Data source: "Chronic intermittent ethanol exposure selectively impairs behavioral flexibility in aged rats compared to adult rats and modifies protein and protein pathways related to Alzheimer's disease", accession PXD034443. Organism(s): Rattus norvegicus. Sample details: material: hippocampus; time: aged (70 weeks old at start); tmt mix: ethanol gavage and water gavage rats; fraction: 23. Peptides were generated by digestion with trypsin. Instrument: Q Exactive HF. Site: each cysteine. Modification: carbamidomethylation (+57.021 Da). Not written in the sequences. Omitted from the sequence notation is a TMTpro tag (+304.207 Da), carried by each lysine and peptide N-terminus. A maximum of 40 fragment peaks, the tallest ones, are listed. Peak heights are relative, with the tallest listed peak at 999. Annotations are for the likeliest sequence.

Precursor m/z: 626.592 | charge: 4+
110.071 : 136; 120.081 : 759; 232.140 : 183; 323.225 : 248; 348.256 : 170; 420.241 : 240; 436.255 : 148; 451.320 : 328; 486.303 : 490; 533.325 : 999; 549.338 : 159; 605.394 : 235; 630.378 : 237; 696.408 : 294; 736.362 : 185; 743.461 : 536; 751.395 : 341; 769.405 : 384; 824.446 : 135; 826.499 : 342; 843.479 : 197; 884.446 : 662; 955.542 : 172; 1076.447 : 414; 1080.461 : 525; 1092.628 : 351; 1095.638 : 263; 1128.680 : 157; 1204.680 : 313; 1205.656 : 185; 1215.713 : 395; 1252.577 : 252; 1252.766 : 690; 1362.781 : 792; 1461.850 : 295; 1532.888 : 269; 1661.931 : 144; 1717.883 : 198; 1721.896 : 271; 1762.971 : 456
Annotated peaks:
y1	451.320
y7	1204.680
b1	436.255
b2	549.338
b3	696.408
b4	843.479
imm H	110.071
imm F	120.081
Possible peptides: {"MLFFVQNDPPHQFFK": 0.90}
Monoisotopic mass: 2502.3379 Da; Observed mass: 2502.339 Da; Residues the ladder does not order: V5-D8, P9-F14